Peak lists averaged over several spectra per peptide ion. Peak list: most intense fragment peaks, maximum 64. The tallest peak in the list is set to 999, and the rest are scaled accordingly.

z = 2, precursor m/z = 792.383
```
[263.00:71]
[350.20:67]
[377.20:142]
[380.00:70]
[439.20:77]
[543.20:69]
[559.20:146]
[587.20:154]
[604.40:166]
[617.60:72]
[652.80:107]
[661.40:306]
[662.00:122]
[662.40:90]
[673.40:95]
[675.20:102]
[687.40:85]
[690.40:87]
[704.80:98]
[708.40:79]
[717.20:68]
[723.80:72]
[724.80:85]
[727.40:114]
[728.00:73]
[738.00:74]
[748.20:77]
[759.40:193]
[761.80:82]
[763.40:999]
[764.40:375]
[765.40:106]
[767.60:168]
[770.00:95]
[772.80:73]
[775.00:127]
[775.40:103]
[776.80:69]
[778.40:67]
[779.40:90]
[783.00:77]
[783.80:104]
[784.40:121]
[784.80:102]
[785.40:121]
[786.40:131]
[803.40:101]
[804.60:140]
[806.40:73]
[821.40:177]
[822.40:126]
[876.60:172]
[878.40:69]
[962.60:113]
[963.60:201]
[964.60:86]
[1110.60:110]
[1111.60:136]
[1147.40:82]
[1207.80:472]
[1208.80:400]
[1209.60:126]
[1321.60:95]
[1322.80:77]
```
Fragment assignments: {"y6": 763.40, "y10": 1207.80, "y10 M+1": 1208.80, "y6 M+1": 764.40, "y11++": 661.40, "y8": 963.60, "b7": 821.40, "y7": 876.60, "y10++ or b5-NH3": 604.40, "b3": 377.20, "y9": 1110.60, "b7-H2O": 803.40, "y11": 1321.60, "b6-H2O": 690.40, "y8 M+1": 964.60, "b6": 708.40, "y3": 439.20}
Leading candidate: MMNPFSIPNLYEK
Confidence: 99%
Mods: none

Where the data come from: The sample originates from Danio rerio. Fragmentation was carried out by CID. Fragment masses are of low resolution, good to about 0.5 m/z.